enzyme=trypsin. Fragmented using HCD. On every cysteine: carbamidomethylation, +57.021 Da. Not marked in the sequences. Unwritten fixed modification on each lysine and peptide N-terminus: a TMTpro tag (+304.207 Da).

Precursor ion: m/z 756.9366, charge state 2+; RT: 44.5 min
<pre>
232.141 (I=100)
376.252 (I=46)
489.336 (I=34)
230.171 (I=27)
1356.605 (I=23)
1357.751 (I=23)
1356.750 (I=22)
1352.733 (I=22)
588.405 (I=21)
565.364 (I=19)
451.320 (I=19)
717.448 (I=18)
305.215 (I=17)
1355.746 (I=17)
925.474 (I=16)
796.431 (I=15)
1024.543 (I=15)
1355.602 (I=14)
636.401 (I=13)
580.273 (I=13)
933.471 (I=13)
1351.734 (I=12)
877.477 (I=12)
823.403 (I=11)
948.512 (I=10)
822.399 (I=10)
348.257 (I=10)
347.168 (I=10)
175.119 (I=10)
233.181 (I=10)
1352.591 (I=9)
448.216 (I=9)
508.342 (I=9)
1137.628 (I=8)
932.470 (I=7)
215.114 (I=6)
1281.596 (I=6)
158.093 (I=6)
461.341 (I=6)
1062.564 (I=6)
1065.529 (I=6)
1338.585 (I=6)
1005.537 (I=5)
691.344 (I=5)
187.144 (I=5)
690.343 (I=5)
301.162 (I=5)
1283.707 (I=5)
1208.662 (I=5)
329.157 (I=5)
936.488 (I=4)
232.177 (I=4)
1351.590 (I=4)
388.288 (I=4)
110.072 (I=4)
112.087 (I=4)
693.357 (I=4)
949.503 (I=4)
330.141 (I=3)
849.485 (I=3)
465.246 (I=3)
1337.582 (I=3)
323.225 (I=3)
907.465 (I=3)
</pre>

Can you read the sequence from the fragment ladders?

The precursor has m/z 756.9366 and charge 2+, which gives a neutral mass of 1511.859 Da.

We read the y series from the C-terminus, starting from water plus a proton (19.018):
y1 451.320: +432.302 = K(+304.21)
y2 508.342: +57.022 = G
y3 565.364: +57.022 = G
y4 636.401: +71.037 = A
y5 796.431: +160.030 = C(+57.02)
y6 925.474: +129.043 = E
y7 1024.543: +99.069 = V
y8 1137.628: +113.085 = L/I
Last y -> MH+ (whole peptide): 375.24 = A with the terminal +304.21

b series (read from the N-terminus; start 1.007, a proton):
b1 376.252: +375.245 = A with the terminal +304.21
b2 489.336: +113.084 = L/I
b3 588.405: +99.069 = V
b4 717.448: +129.043 = E
b5 877.477: +160.029 = C(+57.02)
b6 948.512: +71.035 = A
b7 1005.537: +57.025 = G
b8 1062.564: +57.027 = G
From: last b ion; to: whole peptide (MH+ - H2O); difference: 432.29 = K(+304.21)

Matched peptide: AIVECAGGK. Calculated mass: 1511.863 Da. The ladders do not distinguish L from I.

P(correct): 99%
Fragment matches:
- cleaved tag, 305.215
- a1+, 348.257
- b1+, 376.252
- y1+, 451.320
- a2+, 461.341
- b2+, 489.336
- y2+, 508.342
- y3+, 565.364
- b3+, 588.405
- y4+, 636.401
- b4+, 717.448
- y5+, 796.431
- a5+, 849.485
- b5+, 877.477
- y6-H2O+, 907.465
- y6+, 925.474
- b6+, 948.512
- b7+, 1005.537
- y7+, 1024.543
- b8+, 1062.564
- y8+, 1137.628